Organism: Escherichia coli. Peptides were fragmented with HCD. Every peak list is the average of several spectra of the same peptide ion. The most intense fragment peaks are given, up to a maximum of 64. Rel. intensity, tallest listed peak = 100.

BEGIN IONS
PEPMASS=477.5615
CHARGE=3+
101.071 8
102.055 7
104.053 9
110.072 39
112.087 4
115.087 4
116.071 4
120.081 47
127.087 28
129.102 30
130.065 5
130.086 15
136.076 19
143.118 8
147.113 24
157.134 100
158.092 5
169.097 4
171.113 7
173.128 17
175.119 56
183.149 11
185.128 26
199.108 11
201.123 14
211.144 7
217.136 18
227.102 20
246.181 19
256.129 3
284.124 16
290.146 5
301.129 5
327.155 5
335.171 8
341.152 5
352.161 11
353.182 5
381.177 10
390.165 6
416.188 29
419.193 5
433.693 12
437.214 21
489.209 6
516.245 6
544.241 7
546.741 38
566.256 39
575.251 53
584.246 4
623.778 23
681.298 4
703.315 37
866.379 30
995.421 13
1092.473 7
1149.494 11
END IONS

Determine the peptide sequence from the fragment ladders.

The 3+ precursor ion, m/z 477.5615, has neutral mass 1429.663 Da.

y series, C-terminal end first, starting from the mass of water plus a proton (19.018):
y1 175.119: +156.101 = R
y2 290.146: +115.027 = D
y3 437.214: +147.068 = F
y4 566.256: +129.042 = E
y5 703.315: +137.059 = H
y6 866.379: +163.064 = Y
y7 995.421: +129.042 = E
y8 1092.473: +97.052 = P
y9 1149.494: +57.021 = G
What remains between the final y ion and the whole peptide (MH+)? 281.18 = an open gap

So far the sequence reads [gap 281.18]GPEYHEFDR, with masses in place of the unread parts.

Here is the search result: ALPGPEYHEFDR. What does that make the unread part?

281.18: ALP, 281.174 by calculation
Peptide mass: 1429.663 Da (calculated).

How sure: very high
What each peak is:
- 175.119: y1+
- 290.146: y2+
- 437.214: y3+
- 566.256: y4+
- 703.315: y5+
- 352.161: y5++
- 866.379: y6+
- 433.693: y6++
- 995.421: y7+
- 1092.473: y8+
- 546.741: y8++
- 1149.494: y9+
- 575.251: y9++
- 623.778: y10++
- 416.188: y10+++
- 185.128: b2+
- 158.092: y1-NH3+
- 489.209: y7-H2O++
- 157.134: a2+
- 183.149: int LP-CO
- 199.108: int PE-CO
- 211.144: int LP
- 227.102: int PE
- 284.124: int GPE
- 301.129: int YH
- 381.177: int PGPE
- 390.165: int PEY
- 544.241: int PGPEY
- 681.298: int PGPEYH
- 102.055: imm. E
- 110.072: imm. H
- 112.087: imm. R-NH3
- 120.081: imm. F
- 136.076: imm. Y